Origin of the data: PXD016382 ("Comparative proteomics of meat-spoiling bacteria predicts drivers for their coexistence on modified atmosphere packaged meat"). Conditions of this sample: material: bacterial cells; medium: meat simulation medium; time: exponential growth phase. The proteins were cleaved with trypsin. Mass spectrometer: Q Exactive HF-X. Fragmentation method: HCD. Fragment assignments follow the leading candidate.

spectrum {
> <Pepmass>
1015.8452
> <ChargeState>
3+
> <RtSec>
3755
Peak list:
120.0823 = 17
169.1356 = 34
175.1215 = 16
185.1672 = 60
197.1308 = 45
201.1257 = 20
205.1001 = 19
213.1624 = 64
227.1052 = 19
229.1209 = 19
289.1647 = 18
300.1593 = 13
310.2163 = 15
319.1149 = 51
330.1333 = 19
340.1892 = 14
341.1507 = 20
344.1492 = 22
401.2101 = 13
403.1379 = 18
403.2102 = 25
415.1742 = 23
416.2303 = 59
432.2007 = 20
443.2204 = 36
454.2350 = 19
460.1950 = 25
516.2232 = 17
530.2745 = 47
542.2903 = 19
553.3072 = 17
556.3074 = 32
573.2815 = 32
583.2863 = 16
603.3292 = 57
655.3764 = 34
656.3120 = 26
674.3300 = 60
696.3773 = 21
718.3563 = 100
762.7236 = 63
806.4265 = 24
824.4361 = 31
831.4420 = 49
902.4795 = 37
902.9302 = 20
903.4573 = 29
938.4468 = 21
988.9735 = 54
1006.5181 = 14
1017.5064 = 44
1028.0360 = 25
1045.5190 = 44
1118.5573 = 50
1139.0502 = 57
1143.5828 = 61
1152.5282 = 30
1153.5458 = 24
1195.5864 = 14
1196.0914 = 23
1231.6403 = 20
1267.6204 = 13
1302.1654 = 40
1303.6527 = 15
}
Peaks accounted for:
- 120.0823: Imm-F
- 175.1215: y1
- 289.1647: y2
- 300.1593: DAI internal
- 401.2101: LTDA internal
- 403.2102: y3
- 583.2863: PGKGNE internal
- 603.3292: y5
- 718.3563: y6
- 831.4420: y7
- 902.4795: y8
- 1017.5064: y9
- 1028.0360: y19 2+
- 1118.5573: y10
- 1231.6403: y11
Call: FEELENTQPGKGNEIQLTDAIDSLNNR, 0.90
Monoisotopic mass: 3044.4687 Da
Neutral mass: 3044.514 Da
Peptide ends: one end was not made by the enzyme